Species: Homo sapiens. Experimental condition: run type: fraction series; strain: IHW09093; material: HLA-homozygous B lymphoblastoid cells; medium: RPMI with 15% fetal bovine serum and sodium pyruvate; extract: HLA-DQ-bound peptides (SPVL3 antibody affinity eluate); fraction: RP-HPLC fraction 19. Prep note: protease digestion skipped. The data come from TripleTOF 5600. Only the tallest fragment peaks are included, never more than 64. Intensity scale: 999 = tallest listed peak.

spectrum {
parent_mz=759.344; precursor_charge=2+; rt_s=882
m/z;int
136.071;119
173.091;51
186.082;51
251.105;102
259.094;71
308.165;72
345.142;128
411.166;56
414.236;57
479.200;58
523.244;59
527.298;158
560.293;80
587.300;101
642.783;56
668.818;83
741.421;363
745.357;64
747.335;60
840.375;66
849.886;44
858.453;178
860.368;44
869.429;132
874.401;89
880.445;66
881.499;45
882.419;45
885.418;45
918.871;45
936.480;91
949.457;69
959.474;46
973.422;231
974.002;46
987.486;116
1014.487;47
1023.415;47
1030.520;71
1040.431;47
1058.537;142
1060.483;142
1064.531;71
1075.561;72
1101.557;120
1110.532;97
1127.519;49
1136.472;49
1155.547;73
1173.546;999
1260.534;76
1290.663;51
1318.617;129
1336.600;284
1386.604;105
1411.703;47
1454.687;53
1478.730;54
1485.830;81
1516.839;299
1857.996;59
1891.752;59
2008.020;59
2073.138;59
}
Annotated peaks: y2 345.142; b11²⁺ 587.300; b12²⁺ 668.818; b8 858.453; b9 987.486; a10 1030.520; b10 1058.537; b11-H2O 1155.547; b11 1173.546; y10 1260.534; b12-H2O 1318.617; b12 1336.600; y12-H2O 1386.604
Top candidate: ISGLRSEDEADYY
Posterior probability: 99%
Modified residues: none; Molecular formula: C65H96N16O26; Monoisotopic mass: 1516.6682 Da; Bonds covered: 6 of 12; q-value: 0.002; Protein match: Immunoglobulin lambda variable 1-47 (IGLV1-47, P01700); Position in protein: 95-107; Precursor neutral mass: 1516.673 Da